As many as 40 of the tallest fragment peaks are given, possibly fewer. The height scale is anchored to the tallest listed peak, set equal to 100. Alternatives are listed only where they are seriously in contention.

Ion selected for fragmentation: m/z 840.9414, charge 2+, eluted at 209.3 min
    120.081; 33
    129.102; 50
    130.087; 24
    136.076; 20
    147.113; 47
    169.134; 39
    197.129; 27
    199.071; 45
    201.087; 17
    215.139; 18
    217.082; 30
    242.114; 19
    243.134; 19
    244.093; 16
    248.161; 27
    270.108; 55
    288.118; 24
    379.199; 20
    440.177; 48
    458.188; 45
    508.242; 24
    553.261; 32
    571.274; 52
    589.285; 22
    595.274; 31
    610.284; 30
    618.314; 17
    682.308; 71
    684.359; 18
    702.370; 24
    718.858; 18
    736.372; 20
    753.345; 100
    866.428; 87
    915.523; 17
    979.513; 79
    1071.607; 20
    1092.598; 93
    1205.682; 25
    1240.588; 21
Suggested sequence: DTASTIILLASSEMTK
Assignment confidence: 99%
Modifications: none; Formula: C71H125N17O27S; Explained intensity: 73%; Bonds covered: 13 of 15; Protein match: Maestro heat-like repeat-containing protein family member 1 (MROH1, Q8NDA8); Protein positions: 83-98; Taxon: Homo sapiens
Peaks accounted for: 147.113: y1, 248.161: y2, 379.199: y3, 508.242: y4, 595.274: y5, 682.308: y6, 753.345: y7, 866.428: y8, 979.513: y9, 1092.598: y10, 1205.682: y11, 217.082: b2, 288.118: b3, 589.285: b6, 702.370: b7, 129.102: y1-H2O, 130.087: y1-NH3, 199.071: b2-H2O, 270.108: b3-H2O, 458.188: b5-H2O, 571.274: b6-H2O, 684.359: b7-H2O, 197.129: int TI-H2O, 215.139: int TI

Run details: The sample comes from Homo sapiens. Recorded for this sample: material: colorectal tissue, microdissected cells (FFPE); clinical group: adenoma. Digested with trypsin. Fragmentation was done with HCD.